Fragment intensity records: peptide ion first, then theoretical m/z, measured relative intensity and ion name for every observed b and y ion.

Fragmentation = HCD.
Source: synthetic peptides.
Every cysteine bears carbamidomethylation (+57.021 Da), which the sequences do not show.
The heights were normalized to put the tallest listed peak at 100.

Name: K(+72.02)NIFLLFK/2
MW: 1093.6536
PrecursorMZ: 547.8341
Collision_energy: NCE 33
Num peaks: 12
147.113 62 y1
294.181 100 y2
315.166 86 b2
407.265 51 y3
428.250 43 b3
520.349 33 y4
575.319 13 b4
667.418 57 y5
688.403 11 b5
780.502 59 y6
801.487 5 b6
894.545 45 y7

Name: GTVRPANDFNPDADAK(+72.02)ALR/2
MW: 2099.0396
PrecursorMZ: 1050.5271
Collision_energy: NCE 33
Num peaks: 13
175.119 50 y1
288.203 9 y2
414.246 32 b4
630.393 100 y5
811.406 76 b8
816.457 66 y7
958.474 13 b9
1028.537 36 y9
1072.517 20 b10
1284.597 49 b12
1289.648 46 y11
1470.661 52 b14
1686.808 33 y15

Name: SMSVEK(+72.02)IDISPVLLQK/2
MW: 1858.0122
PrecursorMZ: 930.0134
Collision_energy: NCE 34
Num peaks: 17
147.113 38 y1
219.080 85 b2
275.171 37 y2
306.112 53 b3
388.255 65 y3
405.180 8 b4
501.340 69 y4
534.223 18 b5
697.461 100 y6
734.339 14 b6
784.493 85 y7
847.423 6 b7
897.577 31 y8
1012.604 100 y9
1125.688 78 y10
1325.804 28 y11
1454.846 20 y12

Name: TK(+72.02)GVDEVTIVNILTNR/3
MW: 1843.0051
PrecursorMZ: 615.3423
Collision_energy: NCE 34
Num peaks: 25
145.085 1 y2++
175.119 13 y1
289.162 7 y2
302.171 15 b2
359.193 8 b3
390.210 32 y3
401.203 3 b7++
415.248 1 y7++
451.727 12 b8++
458.261 13 b4
503.294 71 y4
508.269 1 b9++
557.803 1 b10++
573.288 11 b5
616.378 30 y5
671.367 4 b12++
702.330 28 b6
730.421 100 y6
801.399 13 b7
829.489 73 y7
902.447 16 b8
942.573 17 y8
1015.531 4 b9
1043.621 15 y9
1114.599 2 b10

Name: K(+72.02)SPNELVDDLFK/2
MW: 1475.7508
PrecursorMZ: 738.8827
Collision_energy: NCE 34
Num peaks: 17
147.113 27 y1
288.155 29 b2
294.181 28 y2
385.208 3 b3
407.265 15 y3
522.292 25 y4
595.309 45 y10++
628.294 3 b5
637.319 34 y5
638.825 3 y11++
736.388 46 y6
849.472 33 y7
978.514 34 y8
1070.500 2 b9
1092.557 44 y9
1189.610 100 y10
1276.642 19 y11

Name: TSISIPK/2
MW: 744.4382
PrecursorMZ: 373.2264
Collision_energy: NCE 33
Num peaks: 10
147.113 21 y1
189.087 12 b2
244.166 100 y2
302.171 1 b3
357.250 4 y3
389.203 1 b4
444.282 13 y4
557.366 8 y5
599.340 1 b6
644.398 5 y6

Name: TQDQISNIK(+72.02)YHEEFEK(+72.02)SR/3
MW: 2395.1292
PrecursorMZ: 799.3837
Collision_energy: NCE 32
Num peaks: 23
175.119 100 y1
230.114 7 b2
296.158 20 y4++
345.140 25 b3
434.214 6 y6++
567.265 28 y8++
586.283 3 b5
591.310 2 y4
632.314 8 b10++
648.796 10 y9++
738.378 12 y5
748.854 43 y10++
805.396 27 y11++
862.418 20 y12++
867.421 8 y6
905.934 35 y13++
962.476 37 y14++
996.463 26 y7
1026.505 19 y15++
1084.019 29 y16++
1133.522 33 y8
1296.585 72 y9
1496.702 15 y10

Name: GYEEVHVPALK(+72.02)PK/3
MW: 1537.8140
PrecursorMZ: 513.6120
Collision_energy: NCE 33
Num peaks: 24
147.113 8 y1
221.092 15 b2
244.166 35 y2
350.135 1 b3
358.156 2 b6++
363.231 13 y6++
444.282 11 y3
479.177 1 b4
481.295 7 y8++
491.735 1 b9++
530.829 3 y9++
548.277 4 b10++
557.366 8 y4
578.246 1 b5
595.351 3 y10++
628.403 9 y5
659.872 14 y11++
715.305 5 b6
725.456 100 y6
814.373 3 b7
824.524 16 y7
961.583 6 y8
982.463 1 b9
1060.651 2 y9